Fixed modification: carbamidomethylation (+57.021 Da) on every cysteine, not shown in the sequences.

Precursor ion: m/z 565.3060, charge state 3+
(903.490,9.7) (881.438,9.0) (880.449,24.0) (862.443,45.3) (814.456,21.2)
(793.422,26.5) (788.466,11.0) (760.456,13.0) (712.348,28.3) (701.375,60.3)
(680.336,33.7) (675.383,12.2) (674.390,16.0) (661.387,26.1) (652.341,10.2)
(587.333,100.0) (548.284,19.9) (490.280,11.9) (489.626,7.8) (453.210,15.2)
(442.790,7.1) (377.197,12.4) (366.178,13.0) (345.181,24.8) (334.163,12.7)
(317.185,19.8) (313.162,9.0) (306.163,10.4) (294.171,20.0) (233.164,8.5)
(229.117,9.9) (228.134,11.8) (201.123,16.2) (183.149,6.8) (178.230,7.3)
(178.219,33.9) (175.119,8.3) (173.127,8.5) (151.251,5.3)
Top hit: DLHSLNLSINPLAMR
Reliability: 99%
Next best: none found
Modifications: none; Chemical formula: C73H124N22O22S; Theoretical neutral mass: 1692.8981 Da; Mass error: -1.2 ppm; Backbone bonds with an ion: 12 of 14; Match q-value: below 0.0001; Species: Homo sapiens; Stretches of unproven order: D1-L2, L5-N6
Peak annotations:
| m/z | ion |
|---|---|
| 175.12 | y1 |
| 306.16 | y2 |
| 377.20 | y3 |
| 490.28 | y4 |
| 587.33 | y5 |
| 294.17 | y5 2+ |
| 701.38 | y6 |
| 814.46 | y7 |
| 229.12 | b2 |
| 366.18 | b3 |
| 453.21 | b4 |
| 680.34 | b6 |
| 793.42 | b7 |
| 880.45 | b8 |
| 548.28 | b5-H2O |
| 862.44 | b8-H2O |
| 201.12 | a2 |
| 652.34 | a6 |
| 228.13 | int LN |

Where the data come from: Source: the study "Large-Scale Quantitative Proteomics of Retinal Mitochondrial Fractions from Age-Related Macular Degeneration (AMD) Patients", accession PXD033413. Biological source: Homo sapiens. Sample conditions: material: retinal pigment epithelium, organelle-enriched fraction; clinical group: early AMD (Minnesota Grading System stage 2). The digestion used trypsin. Instrument used: Orbitrap Fusion Lumos.